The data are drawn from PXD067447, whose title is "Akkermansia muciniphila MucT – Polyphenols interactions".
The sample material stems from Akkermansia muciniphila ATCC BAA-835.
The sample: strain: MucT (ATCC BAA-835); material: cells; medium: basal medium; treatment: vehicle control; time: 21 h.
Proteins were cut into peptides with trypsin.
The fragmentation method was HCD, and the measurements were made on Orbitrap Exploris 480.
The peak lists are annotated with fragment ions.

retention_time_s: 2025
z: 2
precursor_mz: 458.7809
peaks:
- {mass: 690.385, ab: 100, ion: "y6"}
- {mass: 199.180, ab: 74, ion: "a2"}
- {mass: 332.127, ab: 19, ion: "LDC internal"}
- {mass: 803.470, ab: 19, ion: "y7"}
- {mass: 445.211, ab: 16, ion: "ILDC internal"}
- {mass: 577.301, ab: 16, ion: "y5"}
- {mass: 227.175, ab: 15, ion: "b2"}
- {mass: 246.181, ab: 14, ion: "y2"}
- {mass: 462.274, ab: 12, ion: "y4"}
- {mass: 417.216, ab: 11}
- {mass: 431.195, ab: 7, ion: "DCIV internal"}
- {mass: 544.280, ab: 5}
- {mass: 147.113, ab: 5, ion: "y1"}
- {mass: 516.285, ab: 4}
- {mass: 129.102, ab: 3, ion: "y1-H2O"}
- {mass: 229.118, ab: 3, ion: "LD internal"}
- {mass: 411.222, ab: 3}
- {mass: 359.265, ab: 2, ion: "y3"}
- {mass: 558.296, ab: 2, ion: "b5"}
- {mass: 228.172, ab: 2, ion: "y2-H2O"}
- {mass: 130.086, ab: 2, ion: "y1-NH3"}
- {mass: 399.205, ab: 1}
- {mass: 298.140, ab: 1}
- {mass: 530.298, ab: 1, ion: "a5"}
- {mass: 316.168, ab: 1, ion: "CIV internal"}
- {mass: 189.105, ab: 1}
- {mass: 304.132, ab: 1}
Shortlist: {"LILDCIVK": 0.99}
Modifications: none
Formula: C42H77N9O11S
Explained intensity: 92%
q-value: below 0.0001
From protein: Small ribosomal subunit protein uS2 (rpsB, B2UPX6)
Species: Akkermansia muciniphila
Order taken from the database: none